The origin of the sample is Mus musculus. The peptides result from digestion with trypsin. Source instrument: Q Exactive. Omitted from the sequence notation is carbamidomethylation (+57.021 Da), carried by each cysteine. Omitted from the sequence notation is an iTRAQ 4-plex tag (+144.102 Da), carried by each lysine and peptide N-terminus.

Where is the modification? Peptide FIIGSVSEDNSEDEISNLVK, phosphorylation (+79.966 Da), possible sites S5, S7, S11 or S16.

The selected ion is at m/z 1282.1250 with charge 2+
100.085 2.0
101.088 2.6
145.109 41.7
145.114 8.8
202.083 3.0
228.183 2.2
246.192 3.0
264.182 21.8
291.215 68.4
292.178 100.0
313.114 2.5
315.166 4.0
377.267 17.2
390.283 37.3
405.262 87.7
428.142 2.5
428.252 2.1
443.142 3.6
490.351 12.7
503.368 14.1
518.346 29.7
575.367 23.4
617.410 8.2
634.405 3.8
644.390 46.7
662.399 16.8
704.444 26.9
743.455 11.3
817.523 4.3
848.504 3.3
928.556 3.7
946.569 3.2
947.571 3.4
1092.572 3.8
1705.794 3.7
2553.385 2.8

With the modification at S11, the peptide reads FIIGSVSEDNS[Phospho]EDEISNLVK. The modification must be on S11, not on S7, to fit b7 at 848.504 and b9 at 1092.572. S11 fits y5 at 704.444, y6 at 817.523 and y7 at 946.569; the alternative, S16, fails to. Localization to S11 is in line with b5 at 662.399, b7 at 848.504 and b9 at 1092.572; localization to S5 is not.

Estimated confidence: 98%
Explained peaks: cleaved tag 145.109 | SN internal 202.083 | a1 264.182 | y1 291.215 | b1 292.178 | ISN internal 315.166 | a2 377.267 | y2 390.283 | b2 405.262 | ISNL internal 428.252 | a3 490.351 | y3 503.368 | b3 518.346 | b4 575.367 | y4 617.410 | a5 634.405 | b5-18 644.390 | b5 662.399 | y5 704.444 | b6-18 743.455 | y6 817.523 | b7 848.504 | y7-18 928.556 | y7 946.569 | y7 isotope 947.571 | b9 1092.572